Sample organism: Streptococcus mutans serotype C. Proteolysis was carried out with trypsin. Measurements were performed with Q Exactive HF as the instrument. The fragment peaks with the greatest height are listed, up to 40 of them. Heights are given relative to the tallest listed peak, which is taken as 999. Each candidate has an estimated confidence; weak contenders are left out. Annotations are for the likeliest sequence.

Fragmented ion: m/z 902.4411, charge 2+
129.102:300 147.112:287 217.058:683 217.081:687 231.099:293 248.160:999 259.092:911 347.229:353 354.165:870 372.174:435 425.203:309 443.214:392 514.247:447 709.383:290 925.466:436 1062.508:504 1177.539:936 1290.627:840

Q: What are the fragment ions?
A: 129.102: y1-H2O, 147.112: y1, 217.081: SE internal, 231.099: a2, 248.160: y2, 259.092: b2, 347.229: y3, 354.165: b3-H2O, 372.174: b3, 425.203: b4-H2O, 443.214: b4, 514.247: b5, 709.383: y7, 925.466: y9, 1062.508: y10, 1177.539: y11, 1290.627: y12

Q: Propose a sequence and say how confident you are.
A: {"EELAAIDHSEAGSFVTK": "very strong"}

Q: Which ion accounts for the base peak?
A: The peak at m/z 248.160 belongs to y2, i.e. the last 2 residues (TK), charge 1+.

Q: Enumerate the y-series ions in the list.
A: y1, y2, y3, y7, y9, y10, y11 and y12.

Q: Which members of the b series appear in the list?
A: b2, b3, b4 and b5.